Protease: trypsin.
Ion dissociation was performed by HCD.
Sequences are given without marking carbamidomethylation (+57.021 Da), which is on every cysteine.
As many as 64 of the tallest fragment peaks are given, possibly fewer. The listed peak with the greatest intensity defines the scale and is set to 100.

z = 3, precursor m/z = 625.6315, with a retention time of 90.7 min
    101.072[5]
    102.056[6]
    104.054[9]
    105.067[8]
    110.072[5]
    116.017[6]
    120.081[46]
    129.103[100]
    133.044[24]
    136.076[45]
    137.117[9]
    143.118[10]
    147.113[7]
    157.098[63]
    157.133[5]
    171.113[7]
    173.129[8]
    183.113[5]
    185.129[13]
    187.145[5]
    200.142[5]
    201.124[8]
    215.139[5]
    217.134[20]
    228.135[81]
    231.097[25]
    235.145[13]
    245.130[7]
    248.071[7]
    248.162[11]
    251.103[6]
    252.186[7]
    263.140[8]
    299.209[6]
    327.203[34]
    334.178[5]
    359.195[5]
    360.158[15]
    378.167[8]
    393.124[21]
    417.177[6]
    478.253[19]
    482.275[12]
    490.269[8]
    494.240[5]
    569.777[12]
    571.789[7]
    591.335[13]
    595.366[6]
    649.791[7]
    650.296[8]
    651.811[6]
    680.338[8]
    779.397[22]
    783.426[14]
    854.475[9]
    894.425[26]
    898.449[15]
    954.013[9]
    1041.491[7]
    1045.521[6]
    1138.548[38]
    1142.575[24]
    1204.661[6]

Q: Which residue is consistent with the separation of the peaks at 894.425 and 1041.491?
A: Between the peaks lies a gap of 147.066, matching phenylalanine (F), for which the residue mass is 147.068.

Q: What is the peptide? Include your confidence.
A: [Carbamyl]-IAVYSCPFDGMITETK (99%)

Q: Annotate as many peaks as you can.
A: a(1) at 129.103 | b(2) at 228.135 | b(1) at 157.098 | immonium F at 120.081 | immonium Y at 136.076 | y(10) at 1138.548 | b(3) at 327.203 | y(8) at 894.425 | TE internal at 231.097 | immonium C(cam) at 133.044 | y(7) at 779.397 | PF-CO internal at 217.134 | y(4) at 478.253 | PFD internal at 360.158 | y(5) at 591.335 | VY-CO internal at 235.145 | y(10)^2+ at 569.777 | y(2) at 248.162 | AV-CO internal at 143.118 | immonium M at 104.054 | b(4) at 490.269 | y(11)^2+ iso1 at 650.296 | VY internal at 263.140 | y(1) at 147.113 | y(9) at 1041.491 | SC internal at 248.071 | PF internal at 245.130 | y(11)^2+ at 649.791 | AV internal at 171.113 | a(3) at 299.209 | YS internal at 251.103 | immonium E at 102.056 | PFDG internal at 417.177 | IT-CO internal at 187.145 | a(2) at 200.142 | y(3)-H2O at 359.195 | AVY internal at 334.178 | IT internal at 215.139

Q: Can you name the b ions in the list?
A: b1, b2, b3 and b4.

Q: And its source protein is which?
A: T-complex protein 1 subunit theta (CCT8, P50990), residues 239 to 254.

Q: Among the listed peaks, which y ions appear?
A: y1, y2, y4, y5, y7, y8, y9, y10 and y11.